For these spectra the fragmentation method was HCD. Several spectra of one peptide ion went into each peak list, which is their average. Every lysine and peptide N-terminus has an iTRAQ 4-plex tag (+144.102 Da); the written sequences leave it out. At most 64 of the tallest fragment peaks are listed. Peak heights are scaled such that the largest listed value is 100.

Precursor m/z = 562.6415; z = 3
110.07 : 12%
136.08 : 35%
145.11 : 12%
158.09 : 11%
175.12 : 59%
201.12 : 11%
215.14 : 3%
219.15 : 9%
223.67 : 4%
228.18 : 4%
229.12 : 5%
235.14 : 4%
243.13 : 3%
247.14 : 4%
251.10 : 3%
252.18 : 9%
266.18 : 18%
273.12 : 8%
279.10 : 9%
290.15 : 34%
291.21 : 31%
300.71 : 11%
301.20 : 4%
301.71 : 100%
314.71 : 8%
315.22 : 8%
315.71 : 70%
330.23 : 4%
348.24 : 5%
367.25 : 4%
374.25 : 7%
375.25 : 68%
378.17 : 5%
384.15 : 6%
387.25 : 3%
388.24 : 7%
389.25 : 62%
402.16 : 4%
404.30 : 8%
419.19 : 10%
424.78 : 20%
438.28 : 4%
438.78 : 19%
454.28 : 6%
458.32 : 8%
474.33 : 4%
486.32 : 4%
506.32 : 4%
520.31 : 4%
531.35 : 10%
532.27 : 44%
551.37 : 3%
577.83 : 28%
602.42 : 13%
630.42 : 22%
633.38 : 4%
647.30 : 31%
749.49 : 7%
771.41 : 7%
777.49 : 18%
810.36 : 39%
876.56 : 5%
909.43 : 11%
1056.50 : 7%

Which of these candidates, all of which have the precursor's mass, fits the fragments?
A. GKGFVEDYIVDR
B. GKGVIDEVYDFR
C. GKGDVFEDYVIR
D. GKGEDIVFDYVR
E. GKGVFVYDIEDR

E, i.e. GKGVFVYDIEDR.

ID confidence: very high, 99%
What each peak is: 136.08 Y immonium | 145.11 whole tag | 158.09 y1-NH3 | 175.12 y1 | 201.12 DI-CO internal | 215.14 IE-CO internal | 219.15 VF-CO internal | 229.12 DI internal | 243.13 IE internal | 247.14 VF internal | 251.10 YD-CO internal | 266.18 b3++ | 273.12 y2-NH3 | 279.10 YD internal | 290.15 y2 | 315.71 b4++ | 330.23 KG internal | 378.17 VYD internal | 389.25 b5++ | 402.16 y3-NH3 | 419.19 y3 | 438.78 b6++ | 474.33 b2 | 520.31 b7++ | 531.35 b3 | 532.27 y4 | 577.83 b8++ | 602.42 a4 | 630.42 b4 | 647.30 y5 | 749.49 a5 | 777.49 b5 | 810.36 y6 | 876.56 b6 | 909.43 y7 | 1056.50 y8